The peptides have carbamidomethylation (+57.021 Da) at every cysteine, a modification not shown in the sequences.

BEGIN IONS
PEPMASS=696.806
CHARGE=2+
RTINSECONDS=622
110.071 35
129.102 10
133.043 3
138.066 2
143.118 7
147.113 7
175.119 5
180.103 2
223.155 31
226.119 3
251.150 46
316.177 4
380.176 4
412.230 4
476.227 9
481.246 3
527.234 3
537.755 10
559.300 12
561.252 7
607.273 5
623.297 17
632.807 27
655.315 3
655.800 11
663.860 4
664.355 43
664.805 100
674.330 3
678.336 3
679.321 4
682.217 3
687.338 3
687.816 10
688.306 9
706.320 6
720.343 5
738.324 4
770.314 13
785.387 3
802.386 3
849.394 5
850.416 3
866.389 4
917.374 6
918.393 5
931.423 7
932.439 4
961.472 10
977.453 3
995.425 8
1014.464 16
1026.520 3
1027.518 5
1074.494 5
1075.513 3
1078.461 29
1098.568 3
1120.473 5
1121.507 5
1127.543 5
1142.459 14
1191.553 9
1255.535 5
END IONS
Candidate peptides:
#1 HLM(+15.99)EQDFPGM(+15.99)R - near certain
Mods: oxidation on M3 and oxidation on M10 | Elemental formula: C58H89N17O19S2 | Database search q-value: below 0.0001 | Observed mass: 1391.597 Da | Order not shown by the fragments: P8-M10
Fragment annotation: [(110.07, "immonium H"), (175.12, "y1"), (223.16, "a2"), (251.15, "b2"), (380.18, "b3-H2O"), (412.23, "y4-CH4SO"), (476.23, "y4"), (559.30, "y5-CH4SO"), (623.30, "y5"), (664.81, "prec-CH4SO^2+"), (674.33, "y6-CH4SO"), (706.32, "b6-CH4SO"), (738.32, "y6"), (770.31, "b6"), (802.39, "y7-CH4SO"), (866.39, "y7"), (917.37, "b7"), (931.42, "y8-CH4SO"), (995.43, "y8"), (1078.46, "y9-CH4SO"), (1142.46, "y9"), (1191.55, "y10-CH4SO"), (1255.54, "y10")]

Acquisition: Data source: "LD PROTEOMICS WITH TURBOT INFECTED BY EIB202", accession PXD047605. Taxonomy: Scophthalmus maximus. Experimental condition: material: liver lipid droplets; time: 48 hours post-injection; treatment: PBS injection (control). Cleavage enzyme: trypsin. Instrument: Q Exactive HF (fragmentation by HCD).